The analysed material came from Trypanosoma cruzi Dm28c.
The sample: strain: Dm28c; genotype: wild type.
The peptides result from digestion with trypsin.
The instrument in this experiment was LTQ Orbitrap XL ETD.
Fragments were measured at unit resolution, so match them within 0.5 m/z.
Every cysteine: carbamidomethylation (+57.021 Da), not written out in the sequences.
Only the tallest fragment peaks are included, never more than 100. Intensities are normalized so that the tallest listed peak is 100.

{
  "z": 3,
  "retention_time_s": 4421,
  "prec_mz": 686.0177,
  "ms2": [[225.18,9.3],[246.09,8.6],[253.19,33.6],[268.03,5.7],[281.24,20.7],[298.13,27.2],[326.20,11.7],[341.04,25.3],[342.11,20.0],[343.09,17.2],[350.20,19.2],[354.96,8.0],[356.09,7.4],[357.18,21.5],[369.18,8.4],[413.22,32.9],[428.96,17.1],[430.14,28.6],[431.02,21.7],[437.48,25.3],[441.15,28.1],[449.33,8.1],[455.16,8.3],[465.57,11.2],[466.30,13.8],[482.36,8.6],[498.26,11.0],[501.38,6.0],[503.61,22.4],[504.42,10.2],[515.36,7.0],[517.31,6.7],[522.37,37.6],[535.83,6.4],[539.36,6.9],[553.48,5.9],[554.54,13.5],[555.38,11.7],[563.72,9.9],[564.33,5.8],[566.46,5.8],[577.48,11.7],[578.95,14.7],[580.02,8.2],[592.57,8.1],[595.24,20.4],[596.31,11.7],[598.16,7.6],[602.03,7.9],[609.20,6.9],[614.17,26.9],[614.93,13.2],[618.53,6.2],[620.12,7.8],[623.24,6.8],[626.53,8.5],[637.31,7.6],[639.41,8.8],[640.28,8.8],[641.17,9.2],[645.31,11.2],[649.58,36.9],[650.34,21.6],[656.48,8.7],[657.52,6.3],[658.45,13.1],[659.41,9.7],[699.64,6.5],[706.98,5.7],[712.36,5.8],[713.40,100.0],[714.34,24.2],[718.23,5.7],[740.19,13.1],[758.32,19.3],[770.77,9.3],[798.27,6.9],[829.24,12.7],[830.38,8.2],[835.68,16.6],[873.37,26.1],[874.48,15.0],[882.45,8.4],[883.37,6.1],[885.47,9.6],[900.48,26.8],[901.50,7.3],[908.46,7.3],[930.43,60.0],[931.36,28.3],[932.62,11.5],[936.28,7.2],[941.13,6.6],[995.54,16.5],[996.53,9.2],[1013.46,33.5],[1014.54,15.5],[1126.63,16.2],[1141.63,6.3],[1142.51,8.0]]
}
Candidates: {"ADTVEELAALIGCPVENVR": 0.99}
Modifications: only the fixed ones
Molecular formula: C87H146N24O31S
Mass error: +0.3 ppm
Matched intensity: 39%
Backbone bonds with an ion: 9 of 18
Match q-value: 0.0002
Precursor neutral mass: 2055.031 Da
Order not fixed by the main ion series: A1-V4, P14-V15, E16-R19
Marked peaks: {"y(6)": 713.40, "y(8)": 930.43, "y(9)^2+": 522.37, "y(12)^2+": 649.58, "b(10)": 1013.46, "y(8) iso1": 931.36, "b(9)": 900.48, "y(7)": 873.37, "y(6) iso1": 714.34, "y(6)^2+": 357.18, "b(7)": 758.32, "y(15)^2+": 835.68, "b(11)": 1126.63, "b(10) iso1": 1014.54, "y(7) iso1": 874.48, "y(10)^2+": 578.95, "b(18)-H2O^2+": 932.62, "b(6)": 645.31, "b(10)-H2O^2+ or b(5)-H2O": 498.26, "b(11)^2+": 563.72, "b(4)-H2O": 369.18, "b(9)-H2O": 882.45, "b(12)^2+": 592.57, "b(9) iso1": 901.50, "y(4)": 517.31}